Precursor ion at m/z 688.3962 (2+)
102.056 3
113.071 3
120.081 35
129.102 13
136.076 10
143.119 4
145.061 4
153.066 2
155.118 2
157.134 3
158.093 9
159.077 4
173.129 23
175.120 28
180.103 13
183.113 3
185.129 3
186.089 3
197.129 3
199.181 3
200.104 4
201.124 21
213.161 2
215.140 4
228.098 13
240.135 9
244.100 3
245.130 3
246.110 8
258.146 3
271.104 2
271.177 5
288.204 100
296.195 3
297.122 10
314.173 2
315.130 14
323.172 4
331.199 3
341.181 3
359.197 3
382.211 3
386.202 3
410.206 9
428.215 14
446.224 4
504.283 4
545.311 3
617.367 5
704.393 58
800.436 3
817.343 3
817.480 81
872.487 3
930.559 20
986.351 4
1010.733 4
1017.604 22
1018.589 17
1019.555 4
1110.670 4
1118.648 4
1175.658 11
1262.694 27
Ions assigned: y1 +R at 175.120, y2 +L at 288.204, y4 +TD at 504.283, y5 +L at 617.367, y6 +S at 704.393, y7 +I at 817.480, y8 +I at 930.559, y9 +S at 1017.604, y10 +T at 1118.648, y11 +G at 1175.658, y12 +S at 1262.694, b2 +IS at 201.124, b3 +G at 258.146, b4 +T at 359.197, b5 +S at 446.224, y1-NH3 at 158.093, y2-NH3 at 271.177, y3-NH3 at 386.202, y7-NH3 at 800.436, b2-H2O at 183.113, b3-H2O at 240.135, b4-H2O at 341.181, b5-H2O at 428.215, a2 at 173.129, a4 at 331.199, int(SG) at 145.061, int(GT) at 159.077, int(LT-H2O) at 197.129, int(LT) at 215.140, int(SGT-H2O) at 228.098, int(SGT) at 246.110
What it could be:
1) ISGTSIISLTDLR: 99%
Mods: none; Calculated mass: 1374.7718 Da; Mass error: +4.4 ppm; Protein: FliA/WhiG family RNA polymerase sigma factor (HMPREF9195_00323, A0AA87NTE3); Residues: 152-164; Order taken from the database: T10-D11

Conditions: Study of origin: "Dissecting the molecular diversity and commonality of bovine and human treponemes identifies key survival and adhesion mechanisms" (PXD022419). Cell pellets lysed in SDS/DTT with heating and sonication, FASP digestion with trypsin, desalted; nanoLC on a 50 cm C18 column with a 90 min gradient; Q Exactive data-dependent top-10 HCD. Conditions of this sample: organism: Treponema sp. T19; material: cell pellet. Cleavage enzyme: trypsin. Which instrument? Q Exactive.